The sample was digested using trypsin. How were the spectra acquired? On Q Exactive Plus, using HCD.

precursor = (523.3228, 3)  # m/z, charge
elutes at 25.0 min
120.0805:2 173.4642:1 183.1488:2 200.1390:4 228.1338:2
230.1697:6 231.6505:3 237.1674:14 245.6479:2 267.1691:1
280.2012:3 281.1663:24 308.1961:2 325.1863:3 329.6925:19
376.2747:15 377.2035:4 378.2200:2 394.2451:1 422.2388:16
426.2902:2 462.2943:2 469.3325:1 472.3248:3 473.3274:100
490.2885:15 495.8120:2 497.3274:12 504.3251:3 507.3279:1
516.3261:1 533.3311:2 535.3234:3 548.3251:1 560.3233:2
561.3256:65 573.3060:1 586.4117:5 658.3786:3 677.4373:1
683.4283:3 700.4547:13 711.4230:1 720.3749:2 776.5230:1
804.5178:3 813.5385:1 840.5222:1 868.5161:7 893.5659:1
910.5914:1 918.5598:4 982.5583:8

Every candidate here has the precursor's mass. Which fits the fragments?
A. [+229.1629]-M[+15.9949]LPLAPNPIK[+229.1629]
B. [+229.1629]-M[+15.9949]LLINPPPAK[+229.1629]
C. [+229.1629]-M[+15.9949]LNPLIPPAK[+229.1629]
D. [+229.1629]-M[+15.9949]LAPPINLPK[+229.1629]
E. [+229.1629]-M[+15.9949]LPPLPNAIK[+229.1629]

D = [+229.1629]-M[+15.9949]LAPPINLPK[+229.1629]. For the b and y ions, the match counts are 7 for A, 3 for B, 3 for C, 14 for D and 3 for E.

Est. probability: 99%
Explained peaks:
internal-IN-CO	200.1390
internal-IN	228.1338
tag ion	230.1697
y2²⁺	237.1674
internal-PPI	308.1961
internal-PIN	325.1863
y1	376.2747
b1	377.2035
internal-PPIN	422.2388
b2-CH4SO	426.2902
a2	462.2943
y2	473.3274
b2	490.2885
y7-NH3²⁺	495.8120
b3-CH4SO	497.3274
y7²⁺	504.3251
a3	533.3311
internal-PPINL	535.3234
b3	561.3256
y3	586.4117
b4	658.3786
y4-NH3	683.4283
y4	700.4547
b6-CH4SO	804.5178
y5	813.5385
a6	840.5222
b6	868.5161
y6-NH3	893.5659
y6	910.5914
b7-CH4SO	918.5598
b7	982.5583